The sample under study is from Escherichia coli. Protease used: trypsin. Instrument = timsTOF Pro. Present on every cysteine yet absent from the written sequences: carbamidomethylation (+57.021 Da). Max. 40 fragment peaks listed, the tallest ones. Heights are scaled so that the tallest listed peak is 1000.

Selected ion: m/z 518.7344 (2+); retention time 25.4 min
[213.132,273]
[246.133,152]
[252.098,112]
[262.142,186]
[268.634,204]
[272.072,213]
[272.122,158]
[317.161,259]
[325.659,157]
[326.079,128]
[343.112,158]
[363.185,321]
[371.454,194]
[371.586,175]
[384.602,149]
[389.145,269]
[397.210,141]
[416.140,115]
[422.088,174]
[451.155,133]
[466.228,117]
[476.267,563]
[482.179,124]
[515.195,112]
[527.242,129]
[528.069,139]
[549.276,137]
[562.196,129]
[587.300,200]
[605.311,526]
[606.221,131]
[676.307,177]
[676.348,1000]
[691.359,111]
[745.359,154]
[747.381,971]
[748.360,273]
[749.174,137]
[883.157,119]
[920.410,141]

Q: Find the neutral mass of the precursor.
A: The m/z less the proton mass (1.00728), all multiplied by 2, is 1035.454 Da.

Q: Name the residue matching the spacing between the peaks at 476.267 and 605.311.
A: The peaks are 129.044 apart, matching glutamate (E) with residue mass 129.043.

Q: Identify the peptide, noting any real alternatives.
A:
1. ECAAEITDK 99%

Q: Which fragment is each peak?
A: 676.348 is y(6), 747.381 is y(7), 476.267 is y(4), 605.311 is y(5), 363.185 is y(3), 272.072 is b(2)-H2O, 587.300 is y(5)-H2O, 262.142 is y(2), 272.122 is int(AAE)

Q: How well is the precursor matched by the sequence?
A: The calculated m/z is 518.7344, so the error is 0.0 ppm.

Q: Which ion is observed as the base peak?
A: m/z 676.348 is identified as y(6), representing the last 6 residues (AEITDK), charge 1+.

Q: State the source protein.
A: Ribosomal RNA large subunit methyltransferase M (rlmM, P0ADR7), residues 15 to 23.